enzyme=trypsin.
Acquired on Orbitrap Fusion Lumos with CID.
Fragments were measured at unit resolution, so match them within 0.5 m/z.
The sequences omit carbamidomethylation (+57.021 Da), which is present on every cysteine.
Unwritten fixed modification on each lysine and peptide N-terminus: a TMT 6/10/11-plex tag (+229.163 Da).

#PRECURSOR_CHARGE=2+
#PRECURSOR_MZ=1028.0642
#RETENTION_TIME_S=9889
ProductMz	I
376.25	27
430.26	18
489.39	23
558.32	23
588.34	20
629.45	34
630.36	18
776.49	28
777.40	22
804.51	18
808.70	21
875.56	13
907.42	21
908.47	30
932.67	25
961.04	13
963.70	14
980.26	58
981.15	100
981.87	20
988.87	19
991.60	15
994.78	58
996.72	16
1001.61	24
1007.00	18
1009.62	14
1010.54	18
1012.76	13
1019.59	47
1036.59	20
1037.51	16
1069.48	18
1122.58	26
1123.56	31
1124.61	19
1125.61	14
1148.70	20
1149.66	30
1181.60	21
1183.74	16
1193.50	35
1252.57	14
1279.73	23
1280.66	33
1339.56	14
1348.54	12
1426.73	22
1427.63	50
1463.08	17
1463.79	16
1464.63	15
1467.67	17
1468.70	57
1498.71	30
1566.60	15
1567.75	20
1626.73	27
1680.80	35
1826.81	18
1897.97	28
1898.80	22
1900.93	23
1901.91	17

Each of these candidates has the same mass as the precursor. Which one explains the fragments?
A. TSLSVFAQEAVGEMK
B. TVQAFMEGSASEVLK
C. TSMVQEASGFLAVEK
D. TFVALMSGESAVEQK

B = TVQAFMEGSASEVLK.

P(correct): 0.98
Annotation: 376.25 [y1 +K] | 489.39 [y2 +L] | 588.34 [y3 +V] | 804.51 [y5 +SE] | 875.56 [y6 +A] | 1019.59 [y8 +GS] | 1148.70 [y9 +E] | 1279.73 [y10 +M] | 1426.73 [y11 +F] | 430.26 [b2 +TV] | 558.32 [b3 +Q] | 629.45 [b4 +A] | 776.49 [b5 +F] | 907.42 [b6 +M] | 1036.59 [b7 +E] | 1467.67 [b12] | 1001.61 [y8-H2O] | 630.36 [b4 M+1] | 1037.51 [b7 M+1]